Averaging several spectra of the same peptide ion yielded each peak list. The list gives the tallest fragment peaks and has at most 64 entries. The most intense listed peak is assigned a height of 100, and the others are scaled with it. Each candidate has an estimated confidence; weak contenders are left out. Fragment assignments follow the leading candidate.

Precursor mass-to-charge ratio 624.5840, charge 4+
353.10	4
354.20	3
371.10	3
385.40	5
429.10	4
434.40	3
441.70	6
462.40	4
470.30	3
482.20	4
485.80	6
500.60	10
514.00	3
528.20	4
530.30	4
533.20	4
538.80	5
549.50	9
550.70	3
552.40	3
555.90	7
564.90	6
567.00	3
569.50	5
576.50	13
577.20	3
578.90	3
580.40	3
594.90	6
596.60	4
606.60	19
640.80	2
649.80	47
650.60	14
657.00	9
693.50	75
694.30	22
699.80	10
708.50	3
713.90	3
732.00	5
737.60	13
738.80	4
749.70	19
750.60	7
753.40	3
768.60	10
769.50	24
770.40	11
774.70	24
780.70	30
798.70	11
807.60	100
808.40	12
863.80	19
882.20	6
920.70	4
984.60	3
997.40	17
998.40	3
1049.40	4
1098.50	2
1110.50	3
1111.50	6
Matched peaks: 530.30 is y4 | 1098.50 is y9 | 649.80 is y11^2+ | 693.50 is y12^2+ | 749.70 is y13^2+ | 500.60 is y13^3+ | 807.60 is y14^2+ | 863.80 is y15^2+ | 576.50 is y15^3+ | 920.70 is y16^2+ | 984.60 is y17^2+ | 657.00 is y17^3+ | 737.60 is y19^3+ | 780.70 is y20^3+ | 528.20 is b5 | 769.50 is b7 | 997.40 is b9 | 1110.50 is b10 | 699.80 is b13^2+ or y18^3+ | 770.40 is b7 13C | 998.40 is b9 13C
Proposed sequence: GVELEQLLDLSAEQLVDLFHAR (prob. 99%)
Mods: none | Monoisotopic mass: 2494.3068 Da | Intensity explained: 61%

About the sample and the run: The origin of the sample is Schizosaccharomyces pombe. The peptide ions were fragmented by CID. Fragments were measured at unit resolution, so match them within 0.5 m/z.